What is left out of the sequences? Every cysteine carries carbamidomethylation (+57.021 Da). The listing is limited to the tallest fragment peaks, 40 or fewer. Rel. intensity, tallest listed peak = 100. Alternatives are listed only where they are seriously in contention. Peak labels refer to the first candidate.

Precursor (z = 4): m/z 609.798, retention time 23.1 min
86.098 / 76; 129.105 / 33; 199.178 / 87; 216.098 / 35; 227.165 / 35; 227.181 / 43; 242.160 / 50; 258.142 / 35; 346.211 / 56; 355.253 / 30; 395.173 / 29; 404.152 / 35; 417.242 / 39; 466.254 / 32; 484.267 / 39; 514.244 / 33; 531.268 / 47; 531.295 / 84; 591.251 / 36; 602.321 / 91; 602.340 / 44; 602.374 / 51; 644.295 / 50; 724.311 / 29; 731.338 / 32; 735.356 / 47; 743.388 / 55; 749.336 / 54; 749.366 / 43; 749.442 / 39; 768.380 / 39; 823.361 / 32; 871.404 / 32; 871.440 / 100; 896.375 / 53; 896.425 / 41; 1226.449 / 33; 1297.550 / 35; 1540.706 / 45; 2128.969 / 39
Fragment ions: immonium L/I = 86.098, y1-H2O = 129.105, a2 = 199.178, b2 = 227.181, y2-NH3 = 258.142, y3 = 346.211, internal EHQ = 395.173, y4 = 417.242, b4-H2O = 466.254, b4 = 484.267, y5-NH3 = 514.244, y5 = 531.295, y6 = 602.321, b12++ = 735.356, y7 = 749.366, y8 = 896.375, b13 = 1540.706
First choice: ILQEYVEHQVDDAM[Oxidation]M[Oxidation]ANAAQK
Conf.: 0.90
Modifications: oxidation on M14 and oxidation on M15 | Molecular formula: C102H162N28O37S2 | Calculated monoisotopic mass: 2435.1097 Da | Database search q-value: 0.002 | Precursor neutral mass: 2435.163 Da | Order not shown by the fragments: Q3-E4, Y5-D12, A19-K21

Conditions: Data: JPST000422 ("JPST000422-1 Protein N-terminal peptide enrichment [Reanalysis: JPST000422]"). The sample: run type: fraction series; organism: Homo sapiens; strain: HEK293T; material: cells; extract: TrypN digest, SCX salt gradient fractionation; fraction: SCX fraction 26. Proteins were cut into peptides with trypsin. Which instrument? Orbitrap Fusion Lumos.